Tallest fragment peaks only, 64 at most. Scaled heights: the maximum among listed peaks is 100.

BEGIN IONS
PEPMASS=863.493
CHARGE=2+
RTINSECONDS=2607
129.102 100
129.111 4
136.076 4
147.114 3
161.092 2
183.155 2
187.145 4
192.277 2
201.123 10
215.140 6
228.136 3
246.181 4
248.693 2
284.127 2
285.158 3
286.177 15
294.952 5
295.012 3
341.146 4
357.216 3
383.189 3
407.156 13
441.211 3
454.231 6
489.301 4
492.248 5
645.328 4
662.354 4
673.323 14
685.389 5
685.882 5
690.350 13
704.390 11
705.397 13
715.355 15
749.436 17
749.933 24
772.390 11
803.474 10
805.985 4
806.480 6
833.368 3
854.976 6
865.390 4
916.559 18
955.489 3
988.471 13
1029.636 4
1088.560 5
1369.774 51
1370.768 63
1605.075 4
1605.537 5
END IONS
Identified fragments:
147.114	y1 +K
246.181	y2 +V
489.301	y5 +SGV
704.390	y7 +SQ
803.474	y8 +V
916.559	y9 +L
1029.636	y10 +I
1369.774	y13 +PEN
685.389	y13²⁺
749.436	y14²⁺ +K
805.985	y15²⁺ +I
357.216	b3 +DIK
129.102	y1-H2O
201.123	a2
854.976	precursor-NH3²⁺
341.146	int. PEN
454.231	int. PENI
749.933	y14²⁺ M+1
806.480	y15²⁺ M+1
1370.768	y13 M+1
Top hit: DIKPENILVSQSGVVK
ID confidence: confident, 99%
Mods: none; Intensity explained: 64%; From protein: Cyclin-dependent kinase-like 2 (CDKL2, Q92772); Location: 126-141; Observed mass: 1724.971 Da; Order not shown by the fragments: P4-N6, S10-Q11, S12-V14

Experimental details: The sample comes from Homo sapiens. Peptides were generated by digestion with trypsin. MS2 fragmentation method: HCD.